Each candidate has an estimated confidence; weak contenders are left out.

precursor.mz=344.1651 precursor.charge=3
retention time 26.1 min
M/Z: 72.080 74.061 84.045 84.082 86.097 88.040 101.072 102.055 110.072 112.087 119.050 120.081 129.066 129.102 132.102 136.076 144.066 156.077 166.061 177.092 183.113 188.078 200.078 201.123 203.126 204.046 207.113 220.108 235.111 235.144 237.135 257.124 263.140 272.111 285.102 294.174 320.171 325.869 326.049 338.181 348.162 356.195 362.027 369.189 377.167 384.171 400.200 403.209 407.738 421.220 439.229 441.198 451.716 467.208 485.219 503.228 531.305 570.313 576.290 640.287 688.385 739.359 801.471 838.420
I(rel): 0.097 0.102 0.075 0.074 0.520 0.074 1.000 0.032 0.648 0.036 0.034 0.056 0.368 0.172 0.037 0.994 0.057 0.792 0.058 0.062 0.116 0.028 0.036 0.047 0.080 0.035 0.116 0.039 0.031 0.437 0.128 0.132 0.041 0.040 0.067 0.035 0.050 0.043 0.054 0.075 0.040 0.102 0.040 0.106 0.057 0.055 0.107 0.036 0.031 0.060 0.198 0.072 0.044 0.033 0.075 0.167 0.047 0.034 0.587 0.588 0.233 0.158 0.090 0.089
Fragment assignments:
ion	m/z
y1	156.077
y2	257.124
y3	356.195
y4	503.228
y5	640.287
y6	739.359
y7²⁺	451.716
b2	129.066
y3-H2O	338.181
y4-CH4SO	439.229
y4-H2O	485.219
y5-CH4SO	576.290
y7-CH4SO	838.420
a2	101.072
int. VT-H2O	183.113
int. VT	201.123
int. YV-CO	235.144
int. VH	237.135
int. YV	263.140
int. HM(ox)	285.102
int. M(ox)VT	348.162
int. VHM(ox)	384.171
int. YVH	400.200
Imm-V	72.080
Imm-T	74.061
Imm-H	110.072
Imm-Y	136.076
Match: GAYVHM(ox)VTH [high, 99%]
Elemental formula: C45H67N13O13S; Precursor error: +3.2 ppm; Share of listed intensity explained: 73%; Bond coverage: 7 of 8; Taxon: Homo sapiens; Observed mass: 1029.473 Da

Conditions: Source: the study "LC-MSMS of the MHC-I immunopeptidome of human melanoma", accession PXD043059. The analysed material came from Homo sapiens. Sample conditions: extract: MHC class I immunoprecipitated peptides. Data were acquired on peptides that had not been treated with a protease. The experiment used orbitrap as its mass spectrometer.